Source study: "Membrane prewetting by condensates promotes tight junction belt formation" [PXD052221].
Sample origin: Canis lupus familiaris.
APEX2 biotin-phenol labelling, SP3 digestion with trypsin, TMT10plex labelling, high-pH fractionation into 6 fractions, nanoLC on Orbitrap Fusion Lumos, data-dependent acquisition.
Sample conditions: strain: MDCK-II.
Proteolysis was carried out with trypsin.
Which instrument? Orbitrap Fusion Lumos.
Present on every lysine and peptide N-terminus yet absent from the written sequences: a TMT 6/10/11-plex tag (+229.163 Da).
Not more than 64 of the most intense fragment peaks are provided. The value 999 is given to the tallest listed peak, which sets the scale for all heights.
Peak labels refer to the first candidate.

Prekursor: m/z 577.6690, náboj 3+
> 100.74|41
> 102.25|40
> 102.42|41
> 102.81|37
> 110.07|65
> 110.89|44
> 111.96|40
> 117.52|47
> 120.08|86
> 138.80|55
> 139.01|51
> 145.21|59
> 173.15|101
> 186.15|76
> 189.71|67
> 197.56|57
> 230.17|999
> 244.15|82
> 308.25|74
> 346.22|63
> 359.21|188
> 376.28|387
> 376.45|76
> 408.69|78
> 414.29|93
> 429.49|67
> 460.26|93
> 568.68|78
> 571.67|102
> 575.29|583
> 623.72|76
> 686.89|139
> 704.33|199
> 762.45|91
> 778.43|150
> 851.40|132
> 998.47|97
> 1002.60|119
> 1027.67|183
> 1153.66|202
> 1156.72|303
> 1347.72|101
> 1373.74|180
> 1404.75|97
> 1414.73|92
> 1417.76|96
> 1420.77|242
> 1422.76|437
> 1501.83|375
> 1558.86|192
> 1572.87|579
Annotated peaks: 376.28 (y1 +K), 1027.67 (y4 +FFK), 1156.72 (y5 +E), 686.89 (y7^2+ +TD), 359.21 (b1 +E), 460.26 (b2 +T), 575.29 (b3 +D), 704.33 (b4 +E), 851.40 (b5 +F), 998.47 (b6 +F), 571.67 (precursor-H2O^3+), 120.08 (immonium F), 230.17 (cleaved tag)
Putative peptide: ETDEFFKK
Confidence in the match: 0.99
Alternatives: none
Molecular formula: C72[13C]12H130N13[15N]3O22; Calculated monoisotopic mass: 1729.9859 Da; Intensity explained: 44%; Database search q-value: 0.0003; Neutral mass: 1729.985 Da